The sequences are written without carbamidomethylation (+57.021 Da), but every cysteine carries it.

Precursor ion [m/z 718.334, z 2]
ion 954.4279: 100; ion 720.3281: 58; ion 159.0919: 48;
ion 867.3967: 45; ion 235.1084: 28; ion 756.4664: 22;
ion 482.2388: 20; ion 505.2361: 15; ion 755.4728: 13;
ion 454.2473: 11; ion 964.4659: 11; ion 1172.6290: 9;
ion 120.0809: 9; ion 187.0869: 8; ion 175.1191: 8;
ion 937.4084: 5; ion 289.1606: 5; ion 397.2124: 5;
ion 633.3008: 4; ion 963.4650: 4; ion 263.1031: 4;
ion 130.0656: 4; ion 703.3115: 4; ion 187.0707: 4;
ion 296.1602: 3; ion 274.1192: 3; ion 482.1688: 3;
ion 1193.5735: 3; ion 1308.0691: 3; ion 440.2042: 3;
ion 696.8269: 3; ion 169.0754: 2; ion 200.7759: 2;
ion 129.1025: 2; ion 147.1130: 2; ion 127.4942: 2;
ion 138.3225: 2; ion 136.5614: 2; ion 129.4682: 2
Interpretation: [-17.0265]-QALWSFSQSENR
Posterior probability: 0.99
Not ruled out: nothing close
Modifications: cyclisation to pyroglutamate on the N-terminus; Elemental formula: C63H90N18O21; Matched intensity: 76%
Annotation: 120.08: imm. F, 159.09: imm. W, 175.12: y1, 235.11: SF internal, 274.12: WS internal, 289.16: y2, 296.16: b3, 454.25: a4, 482.24: b4, 505.24: y4, 633.30: y5, 720.33: y6, 867.40: y7, 937.41: y8-NH3, 954.43: y8

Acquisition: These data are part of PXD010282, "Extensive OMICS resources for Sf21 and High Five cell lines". Organisms in this study: Spodoptera frugiperda and Trichoplusia ni. Cell pellets lysed by sonication in RapiGest, reduced/alkylated, TCA precipitated, LysC/trypsin digested, HLB desalted, offline high-pH RP fractionation into 10 pooled fractions; nanoLC-MS/MS DDA HCD on Orbitrap Fusion Lumos. Sample details: strain: High Five; material: cells; extract: tryptic peptides, high pH reversed-phase prefractionated; method: MaxQuant Andromeda peak list, HCD FTMS. The protease used was trypsin. Note that fragments of known charge are reported as if singly charged.